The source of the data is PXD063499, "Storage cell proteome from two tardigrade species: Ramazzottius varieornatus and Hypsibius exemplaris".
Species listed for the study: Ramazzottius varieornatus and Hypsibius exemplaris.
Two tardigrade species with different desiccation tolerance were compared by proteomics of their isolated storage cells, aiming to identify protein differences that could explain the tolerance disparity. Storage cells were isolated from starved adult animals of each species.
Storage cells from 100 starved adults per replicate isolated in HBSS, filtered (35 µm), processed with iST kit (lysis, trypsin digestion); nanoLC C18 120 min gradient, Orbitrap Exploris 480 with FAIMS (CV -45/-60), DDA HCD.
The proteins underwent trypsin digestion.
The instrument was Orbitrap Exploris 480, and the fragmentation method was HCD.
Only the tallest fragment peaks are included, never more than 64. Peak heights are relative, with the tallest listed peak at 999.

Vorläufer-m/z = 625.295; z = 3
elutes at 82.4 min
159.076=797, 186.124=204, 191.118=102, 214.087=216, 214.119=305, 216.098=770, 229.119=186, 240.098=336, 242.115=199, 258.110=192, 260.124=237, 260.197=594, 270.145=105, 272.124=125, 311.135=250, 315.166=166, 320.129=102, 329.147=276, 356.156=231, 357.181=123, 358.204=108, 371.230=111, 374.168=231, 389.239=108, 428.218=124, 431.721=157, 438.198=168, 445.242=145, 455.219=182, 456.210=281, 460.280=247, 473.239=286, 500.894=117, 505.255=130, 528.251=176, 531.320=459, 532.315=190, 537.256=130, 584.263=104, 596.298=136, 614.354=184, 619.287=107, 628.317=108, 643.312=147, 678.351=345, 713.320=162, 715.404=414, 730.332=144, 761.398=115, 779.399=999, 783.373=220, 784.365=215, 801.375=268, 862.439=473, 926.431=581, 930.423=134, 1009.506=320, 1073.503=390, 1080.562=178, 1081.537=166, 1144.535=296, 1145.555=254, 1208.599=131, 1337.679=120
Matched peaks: 260.197: y2, 389.239: y3, 460.280: y4, 531.320: y5, 678.351: y6, 779.399: y7, 926.431: y8, 1073.503: y9, 537.256: y9^2+, 1144.535: y10, 159.076: b2, 260.124: b3, 374.168: b4, 473.239: b5, 730.332: b7, 801.375: b8, 371.230: y3-H2O, 614.354: y6-CH4SO, 715.404: y7-CH4SO, 761.398: y7-H2O, 862.439: y8-CH4SO, 1009.506: y9-CH4SO, 505.255: y9-CH4SO^2+, 528.251: y9-H2O^2+, 1208.599: y11-CH4SO, 242.115: b3-H2O, 356.156: b4-H2O, 455.219: b5-H2O, 456.210: b5-NH3, 584.263: b6-H2O, 713.320: b7-NH3, 783.373: b8-H2O, 930.423: b9-H2O, 445.242: a5, 619.287: prec-H2O^3+, 186.124: int. NV-CO, 214.119: int. NV, 216.098: int. TN, 229.119: int. VE, 240.098: int. EQ-H2O, 258.110: int. EQ, 272.124: int. AAE, 311.135: int. EQA-H2O, 315.166: int. TNV, 320.129: int. TM(ox)A, 329.147: int. EQA, 428.218: int. VEQA
ID: SATNVEQAFM(ox)TM(ox)AAEIK (confidence 0.99)
PTMs: oxidation on M10 and oxidation on M12
Molecular formula: C78H128N20O29S2
Monoisotopic mass: 1872.8598 Da
Share of listed intensity explained: 83%
Bond coverage: 13 of 16
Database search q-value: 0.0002
Neutral mass: 1872.863 Da
Order not fixed by the main ion series: S1-A2, E6-Q7, I16-K17